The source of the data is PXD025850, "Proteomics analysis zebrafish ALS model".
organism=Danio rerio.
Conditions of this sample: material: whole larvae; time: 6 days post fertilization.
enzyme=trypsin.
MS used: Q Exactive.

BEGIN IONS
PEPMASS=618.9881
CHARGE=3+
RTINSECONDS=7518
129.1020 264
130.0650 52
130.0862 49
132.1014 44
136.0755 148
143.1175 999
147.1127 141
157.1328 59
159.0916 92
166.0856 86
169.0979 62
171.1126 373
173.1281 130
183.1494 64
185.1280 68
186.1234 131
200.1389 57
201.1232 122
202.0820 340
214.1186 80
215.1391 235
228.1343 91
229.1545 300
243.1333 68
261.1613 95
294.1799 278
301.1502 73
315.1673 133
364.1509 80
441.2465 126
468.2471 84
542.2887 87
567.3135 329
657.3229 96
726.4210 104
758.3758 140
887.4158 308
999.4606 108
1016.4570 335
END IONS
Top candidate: GILSNVAAIEETTDFFK
Assignment confidence: very strong
Calculated monoisotopic mass: 1853.9411 Da | Precursor mass error: +0.7 ppm | Bond coverage: 9 of 16 | Protein: 10-formyltetrahydrofolate dehydrogenase (aldh1l2, A0A8M1RK21) | Location: 354-370 | Protein's organism: Danio rerio | Precursor neutral mass: 1853.942 Da | Residues whose order the peaks leave open: G1-I2, L3-A8, T13-D14
Annotated peaks:
129.1020 → y1-H2O
130.0862 → y1-NH3
143.1175 → a2
147.1127 → y1
157.1328 → AI-CO internal
171.1126 → b2
173.1281 → LS-CO internal
185.1280 → AI internal
186.1234 → NV-CO internal
201.1232 → LS internal
202.0820 → SN internal
214.1186 → NV internal
215.1391 → IE-CO internal
243.1333 → IE internal
294.1799 → y2
301.1502 → SNV internal
315.1673 → LSN internal
364.1509 → TDF internal
441.2465 → y3
468.2471 → b5-NH3
567.3135 → b6-NH3
657.3229 → y5
726.4210 → b8
758.3758 → y6
887.4158 → y7
1016.4570 → y8